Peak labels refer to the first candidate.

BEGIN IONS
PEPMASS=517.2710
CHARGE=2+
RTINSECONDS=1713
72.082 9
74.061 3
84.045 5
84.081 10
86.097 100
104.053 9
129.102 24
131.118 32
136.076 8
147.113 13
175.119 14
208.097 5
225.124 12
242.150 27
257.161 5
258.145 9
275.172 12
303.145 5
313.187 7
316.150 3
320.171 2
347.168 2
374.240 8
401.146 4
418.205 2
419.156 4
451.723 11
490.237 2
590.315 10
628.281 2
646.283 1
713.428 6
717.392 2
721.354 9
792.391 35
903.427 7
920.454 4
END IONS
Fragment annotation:
y1 +K	147.11
y2 +Q	275.17
y3 +V	374.24
y5 +SE	590.32
y6 +M	721.35
y7 +A	792.39
y8 +Q	920.45
b2 +IQ	242.15
b3 +A	313.19
y1-18	129.10
y2-18	257.16
y2-17	258.15
y8-17	903.43
y8-18^2+	451.72
b2-17	225.12
SEV internal	316.15
AMSE internal	419.16
imm V	72.08
imm E-18	84.05
imm K-17	84.08
imm L/I	86.10
imm M	104.05
Likeliest peptide: IQAMSEVQK (confidence 0.99)
Modifications: none
Chemical formula: C43H76N12O15S
Precursor mass error: +0.1 ppm
Backbone bonds with an ion: 7 of 8
Organism: Mus musculus
Precursor neutral mass: 1032.527 Da

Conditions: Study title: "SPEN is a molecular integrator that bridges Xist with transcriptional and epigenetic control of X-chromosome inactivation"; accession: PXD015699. The biological source of the sample is Mus musculus. Peptides were generated by digestion with trypsin. Run on Q Exactive HF-X, fragmented with HCD.